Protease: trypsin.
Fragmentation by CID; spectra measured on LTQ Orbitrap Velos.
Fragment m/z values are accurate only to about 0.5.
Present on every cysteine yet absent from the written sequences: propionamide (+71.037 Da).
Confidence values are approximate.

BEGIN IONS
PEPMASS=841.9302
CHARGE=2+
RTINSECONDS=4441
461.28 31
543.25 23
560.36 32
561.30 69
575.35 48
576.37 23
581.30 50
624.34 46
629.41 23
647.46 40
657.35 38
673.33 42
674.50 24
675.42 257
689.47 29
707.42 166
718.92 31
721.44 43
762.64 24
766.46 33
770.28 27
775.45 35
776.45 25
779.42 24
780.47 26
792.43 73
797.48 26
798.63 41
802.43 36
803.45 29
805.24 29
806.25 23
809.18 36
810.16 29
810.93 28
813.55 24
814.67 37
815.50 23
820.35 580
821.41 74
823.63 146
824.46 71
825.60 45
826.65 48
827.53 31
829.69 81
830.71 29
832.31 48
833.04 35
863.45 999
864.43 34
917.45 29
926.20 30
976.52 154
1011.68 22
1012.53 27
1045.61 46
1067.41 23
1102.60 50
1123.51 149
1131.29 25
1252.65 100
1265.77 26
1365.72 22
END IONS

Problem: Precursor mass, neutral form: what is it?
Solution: With 1.00728 as the proton mass, (m/z − 1.00728) × 2 = 1681.846 Da.

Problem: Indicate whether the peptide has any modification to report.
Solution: No.

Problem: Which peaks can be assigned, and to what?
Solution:
863.45: y7
820.35: b7
707.42: b6
976.52: y8
1123.51: y9
1252.65: y10
821.41: b7 isotope
581.30: y4
1102.60: b10
802.43: b7-H2O
864.43: y7 isotope
766.46: y6
560.36: b5
718.92: y12 2+
917.45: b8
689.47: b6-H2O
1265.77: b11
1365.72: y11

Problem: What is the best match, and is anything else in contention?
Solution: VFAIEFLPGQYDQR
Certainty: 99%

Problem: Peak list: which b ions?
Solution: b5, b6, b7, b8, b10 and b11.

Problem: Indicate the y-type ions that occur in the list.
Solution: y4, y6, y7, y8, y9, y10, y11 and y12.

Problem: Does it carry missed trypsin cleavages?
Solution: No missed sites.